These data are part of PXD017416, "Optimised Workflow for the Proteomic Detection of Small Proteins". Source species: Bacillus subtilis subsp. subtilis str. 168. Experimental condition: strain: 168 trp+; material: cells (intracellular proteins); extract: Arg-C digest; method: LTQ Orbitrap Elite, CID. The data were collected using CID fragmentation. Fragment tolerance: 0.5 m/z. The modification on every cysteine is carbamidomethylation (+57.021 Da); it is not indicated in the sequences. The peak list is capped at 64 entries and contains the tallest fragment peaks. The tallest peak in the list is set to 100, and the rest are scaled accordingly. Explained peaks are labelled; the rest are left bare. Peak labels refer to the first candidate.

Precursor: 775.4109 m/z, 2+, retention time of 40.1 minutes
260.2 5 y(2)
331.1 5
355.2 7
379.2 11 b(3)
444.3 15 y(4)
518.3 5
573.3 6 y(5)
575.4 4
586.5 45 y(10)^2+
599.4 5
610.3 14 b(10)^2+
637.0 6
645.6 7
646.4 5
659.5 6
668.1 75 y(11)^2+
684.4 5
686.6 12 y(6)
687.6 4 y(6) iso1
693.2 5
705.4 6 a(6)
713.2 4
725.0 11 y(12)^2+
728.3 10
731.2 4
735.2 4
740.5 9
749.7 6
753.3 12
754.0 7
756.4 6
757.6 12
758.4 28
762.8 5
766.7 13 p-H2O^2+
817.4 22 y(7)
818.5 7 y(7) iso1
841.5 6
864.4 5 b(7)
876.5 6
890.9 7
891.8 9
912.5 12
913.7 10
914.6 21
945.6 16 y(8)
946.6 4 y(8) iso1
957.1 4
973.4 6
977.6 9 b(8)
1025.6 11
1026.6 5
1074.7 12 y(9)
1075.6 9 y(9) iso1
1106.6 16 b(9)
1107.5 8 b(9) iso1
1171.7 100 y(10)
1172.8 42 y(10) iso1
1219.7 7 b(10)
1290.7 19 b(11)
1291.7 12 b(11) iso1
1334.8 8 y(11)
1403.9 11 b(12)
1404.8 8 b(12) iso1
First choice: TNYPEKMLELAIK (confident)
Monoisotopic mass: 1548.8222 Da | Mass error: -9.6 ppm | Intensity explained: 67% | Backbone bonds with an ion: 12 of 12 | Measured neutral mass: 1548.807 Da